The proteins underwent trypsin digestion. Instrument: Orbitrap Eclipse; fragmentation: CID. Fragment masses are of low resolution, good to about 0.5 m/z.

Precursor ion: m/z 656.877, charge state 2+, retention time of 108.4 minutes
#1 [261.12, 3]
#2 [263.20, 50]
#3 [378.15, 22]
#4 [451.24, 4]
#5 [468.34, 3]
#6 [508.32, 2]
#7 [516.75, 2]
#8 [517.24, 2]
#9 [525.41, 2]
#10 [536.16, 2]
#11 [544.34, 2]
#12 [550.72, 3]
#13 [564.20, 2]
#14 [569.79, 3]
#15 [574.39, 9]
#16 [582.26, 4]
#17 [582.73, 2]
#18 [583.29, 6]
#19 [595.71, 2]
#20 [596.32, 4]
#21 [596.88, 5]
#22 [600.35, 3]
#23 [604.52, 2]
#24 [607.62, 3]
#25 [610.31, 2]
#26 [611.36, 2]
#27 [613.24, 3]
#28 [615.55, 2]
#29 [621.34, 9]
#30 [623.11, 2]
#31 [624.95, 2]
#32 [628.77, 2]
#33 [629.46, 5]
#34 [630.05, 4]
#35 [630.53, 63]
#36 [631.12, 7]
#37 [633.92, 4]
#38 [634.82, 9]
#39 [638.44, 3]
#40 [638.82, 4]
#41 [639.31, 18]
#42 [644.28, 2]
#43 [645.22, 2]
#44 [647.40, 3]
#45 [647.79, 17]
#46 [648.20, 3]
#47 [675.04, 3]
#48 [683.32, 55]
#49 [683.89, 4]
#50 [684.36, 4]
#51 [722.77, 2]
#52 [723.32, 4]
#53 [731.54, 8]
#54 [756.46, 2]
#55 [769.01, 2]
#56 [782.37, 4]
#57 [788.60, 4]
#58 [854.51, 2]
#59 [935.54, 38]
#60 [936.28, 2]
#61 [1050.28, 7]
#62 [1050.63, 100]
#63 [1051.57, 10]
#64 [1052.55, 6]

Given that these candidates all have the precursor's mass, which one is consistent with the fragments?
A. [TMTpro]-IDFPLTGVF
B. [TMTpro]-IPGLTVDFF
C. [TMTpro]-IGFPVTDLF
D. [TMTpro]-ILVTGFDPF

Choice D ([TMTpro]-ILVTGFDPF).

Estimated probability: 0.99
Assignments:
mz,ion
263.20,y2
378.15,y3
564.20,y5-H2O
582.26,y5
630.53,b3
647.79,p-H2O++
683.32,y6
731.54,b4
782.37,y7
788.60,b5
935.54,b6
1050.63,b7
1051.57,b7 isotope